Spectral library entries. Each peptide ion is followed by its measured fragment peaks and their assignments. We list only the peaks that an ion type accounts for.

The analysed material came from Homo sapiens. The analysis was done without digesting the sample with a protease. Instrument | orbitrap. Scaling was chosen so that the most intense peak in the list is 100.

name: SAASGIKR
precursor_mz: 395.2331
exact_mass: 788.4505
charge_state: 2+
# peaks
60.045/6.26 a1
84.081/3.48 imm. K-17
86.097/2.96 imm. L/I
112.087/1.45 imm. R-17
115.087/2.57 internal AA-28
131.082/47.68 a2
143.082/2.36 internal AA
159.077/50.93 b2
175.119/15.33 y1
230.114/9.30 b3
237.164/2.65 y4^2
303.215/3.30 y2
386.228/3.36 precursor-18^2
416.298/2.57 y3
473.320/19.87 y4
542.347/1.54 y5-18
560.352/62.70 y5
613.375/8.58 y6-18
614.367/2.34 y6-17
631.390/100.00 y6
684.422/3.10 y7-18
702.425/21.56 y7
789.463/34.64 precursor
Probability correct: 0.99